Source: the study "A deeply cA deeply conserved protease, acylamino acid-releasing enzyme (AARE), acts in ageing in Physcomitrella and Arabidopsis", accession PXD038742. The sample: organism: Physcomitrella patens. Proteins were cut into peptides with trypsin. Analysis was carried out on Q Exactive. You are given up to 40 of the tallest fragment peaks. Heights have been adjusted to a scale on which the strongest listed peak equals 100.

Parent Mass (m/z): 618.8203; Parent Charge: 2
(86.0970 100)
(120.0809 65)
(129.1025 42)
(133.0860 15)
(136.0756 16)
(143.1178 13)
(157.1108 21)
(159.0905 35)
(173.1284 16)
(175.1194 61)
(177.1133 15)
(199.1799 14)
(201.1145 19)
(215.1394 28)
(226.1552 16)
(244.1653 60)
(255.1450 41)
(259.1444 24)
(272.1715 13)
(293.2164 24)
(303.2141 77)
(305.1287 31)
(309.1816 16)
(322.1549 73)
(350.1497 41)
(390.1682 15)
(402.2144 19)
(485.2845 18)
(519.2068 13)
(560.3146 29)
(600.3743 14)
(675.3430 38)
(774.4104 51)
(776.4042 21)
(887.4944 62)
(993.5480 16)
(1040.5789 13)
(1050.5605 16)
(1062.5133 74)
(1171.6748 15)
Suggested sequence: WYIVDAADKR
ID confidence: confident, 99%
PTMs: none; Precursor mass error: -3.1 ppm; Backbone bonds with an ion: 7 of 9; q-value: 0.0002; Stretches of unproven order: A6-D8
Annotation: y1 +R (175.1194), y2 +K (303.2141), y5 +AAD (560.3146), y6 +D (675.3430), y7 +V (774.4104), y8 +I (887.4944), y9 +Y (1050.5605), b2 +WY (350.1497), a2 (322.1549), L/I immonium (86.0970), Y immonium (136.0756), W immonium (159.0905)